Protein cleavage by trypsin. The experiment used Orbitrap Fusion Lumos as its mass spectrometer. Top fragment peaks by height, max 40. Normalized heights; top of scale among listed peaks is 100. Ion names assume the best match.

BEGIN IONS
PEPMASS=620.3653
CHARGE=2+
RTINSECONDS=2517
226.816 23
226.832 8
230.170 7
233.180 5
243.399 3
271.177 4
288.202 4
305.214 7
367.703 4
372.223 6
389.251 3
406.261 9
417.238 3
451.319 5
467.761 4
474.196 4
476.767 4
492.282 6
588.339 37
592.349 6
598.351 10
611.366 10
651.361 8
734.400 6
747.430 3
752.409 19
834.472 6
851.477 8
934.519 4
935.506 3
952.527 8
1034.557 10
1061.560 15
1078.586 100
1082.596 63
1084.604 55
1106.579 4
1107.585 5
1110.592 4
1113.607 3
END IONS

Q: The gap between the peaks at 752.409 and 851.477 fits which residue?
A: A gap of 99.068 fits valine (V), residue mass 99.068.

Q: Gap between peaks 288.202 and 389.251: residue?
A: Peak-to-peak difference 101.049; matches threonine (T), residue mass 101.048.

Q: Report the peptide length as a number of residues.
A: The peptide has 9 residues.

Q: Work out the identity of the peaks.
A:
- y2+, 288.202
- y3+, 389.251
- y7+, 747.430
- y8+, 834.472
- b1+, 406.261
- b4+, 651.361
- b5+, 752.409
- b6+, 851.477
- b7+, 952.527
- y2-NH3+, 271.177
- y3-NH3+, 372.223
- b5-H2O+, 734.400
- b7-H2O+, 934.519
- precursor-H2O++, 611.366
- cleaved tag, 305.214

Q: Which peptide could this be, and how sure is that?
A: (+304.21)-TSGTTVTLR - high